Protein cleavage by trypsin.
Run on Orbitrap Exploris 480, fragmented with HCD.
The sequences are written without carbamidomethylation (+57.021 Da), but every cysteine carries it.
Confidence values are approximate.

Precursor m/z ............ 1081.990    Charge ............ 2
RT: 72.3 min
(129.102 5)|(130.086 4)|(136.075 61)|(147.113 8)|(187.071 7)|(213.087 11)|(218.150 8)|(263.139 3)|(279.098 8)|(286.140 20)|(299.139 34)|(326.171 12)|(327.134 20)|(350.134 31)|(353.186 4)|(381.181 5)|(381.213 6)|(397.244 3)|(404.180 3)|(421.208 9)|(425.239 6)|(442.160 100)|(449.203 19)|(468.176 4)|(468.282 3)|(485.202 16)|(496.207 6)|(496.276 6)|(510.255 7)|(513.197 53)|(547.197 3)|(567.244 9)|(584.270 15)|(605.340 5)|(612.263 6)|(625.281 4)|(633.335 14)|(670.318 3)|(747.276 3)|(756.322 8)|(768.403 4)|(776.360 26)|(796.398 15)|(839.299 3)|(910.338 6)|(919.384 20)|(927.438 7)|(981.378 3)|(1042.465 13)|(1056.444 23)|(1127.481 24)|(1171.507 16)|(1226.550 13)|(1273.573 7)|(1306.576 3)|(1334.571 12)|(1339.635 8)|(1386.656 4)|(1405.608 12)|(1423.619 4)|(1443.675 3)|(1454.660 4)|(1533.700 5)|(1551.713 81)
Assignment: YYDAVPDIVAHYMDEYAK
Match confidence: high, 99%
Mods: none | Monoisotopic mass: 2161.9667 Da | Intensity explained: 81% | Backbone bonds with an ion: 16 of 17 | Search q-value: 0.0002 | Measured neutral mass: 2161.965 Da | Residues the ladder does not order: none
Marked peaks: y1 (147.113); y2 (218.150); y3 (381.213); y4 (510.255); y5 (625.281); y6 (756.322); y7 (919.384); y8 (1056.444); y9 (1127.481); y10 (1226.550); y11 (1339.635); y11++ (670.318); y12 (1454.660); y13 (1551.713); y13++ (776.360); b2 (327.134); b3 (442.160); b4 (513.197); b5 (612.263); y1-H2O (129.102); y1-NH3 (130.086); y13-H2O (1533.700); a2 (299.139); a4 (485.202); a5 (584.270); internal DA (187.071); internal PD (213.087); internal YD (279.098); internal DAV (286.140); internal PDI (326.171); internal YDA (350.134); internal VPDI (425.239); internal YDAV (449.203); internal PDIVA (496.276); internal HYMD (547.197); internal PDIVAH (633.335); imm Y (136.075)